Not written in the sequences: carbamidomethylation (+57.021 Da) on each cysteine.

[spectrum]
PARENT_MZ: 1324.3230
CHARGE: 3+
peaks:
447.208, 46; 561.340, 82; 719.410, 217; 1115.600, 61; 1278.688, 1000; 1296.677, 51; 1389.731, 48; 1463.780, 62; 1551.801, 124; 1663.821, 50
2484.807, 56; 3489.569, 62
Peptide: ITNVTTIRDTPSGDCDVVSFELSGQPFMAISAGPLFK (confidence 0.60)
Measured neutral mass: 3969.947 Da
Annotated peaks:
447.208 → internal PFMA
561.340 → y5
719.410 → y7
1115.600 → b10
1278.688 → y12
1389.731 → y13-17
1463.780 → y14

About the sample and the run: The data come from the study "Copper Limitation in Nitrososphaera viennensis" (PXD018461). The sample comes from Nitrososphaera viennensis EN76. Sample conditions: strain: EN76; material: cells; treatment: copper limitation (TETA chelator); time: 13 days; extract: TRIzol protein extract. Protein digestion was performed with trypsin. The measurements were made on Q Exactive Plus. Processing: isotope clusters collapsed and converted to charge 1; other peaks left as measured.